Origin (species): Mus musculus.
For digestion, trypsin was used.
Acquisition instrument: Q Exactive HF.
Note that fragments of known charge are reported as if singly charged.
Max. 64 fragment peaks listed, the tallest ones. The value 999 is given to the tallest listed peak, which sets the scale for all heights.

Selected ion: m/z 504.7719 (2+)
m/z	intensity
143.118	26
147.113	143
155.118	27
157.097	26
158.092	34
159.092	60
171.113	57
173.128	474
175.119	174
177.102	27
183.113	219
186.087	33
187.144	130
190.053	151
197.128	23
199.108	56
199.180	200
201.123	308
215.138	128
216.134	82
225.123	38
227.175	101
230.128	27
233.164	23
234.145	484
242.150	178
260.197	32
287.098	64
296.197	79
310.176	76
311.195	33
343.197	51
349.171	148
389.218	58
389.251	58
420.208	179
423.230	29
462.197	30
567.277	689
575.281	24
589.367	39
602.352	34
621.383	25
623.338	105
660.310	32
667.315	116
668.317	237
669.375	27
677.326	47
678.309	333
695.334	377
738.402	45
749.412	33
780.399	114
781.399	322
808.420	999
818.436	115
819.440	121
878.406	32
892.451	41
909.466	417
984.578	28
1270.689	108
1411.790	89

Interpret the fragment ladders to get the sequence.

Precursor at m/z 504.7719 and 2+, hence neutral mass 1007.529 Da.

From the C-terminus, the y series, with water plus one proton (19.018) as its origin:
y1 147.113: +128.095 = K
y2 234.145: +87.032 = S
y3 349.171: +115.026 = D
y4 420.208: +71.037 = A
y5 567.277: +147.069 = F
y6 695.334: +128.057 = Q
y7 808.420: +113.086 = L/I
y8 909.466: +101.046 = T
Spacing between the final y ion and MH+: 99.07 = V

matched_peptide = VTLQFADSK; calculated_mass = 1007.529 Da. Note that the steps do not separate L from I.

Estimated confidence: confident, 99%
Ion assignments:
147.113	y1
234.145	y2
349.171	y3
420.208	y4
567.277	y5
695.334	y6
808.420	y7
909.466	y8
201.123	b2
216.134	y2-H2O
677.326	y6-H2O
678.309	y6-NH3
183.113	b2-H2O
296.197	b3-H2O
173.128	a2
187.144	internal TL-CO
197.128	internal TL-H2O
215.138	internal TL
242.150	internal LQ
343.197	internal TLQ
389.218	internal LQF
462.197	internal QFAD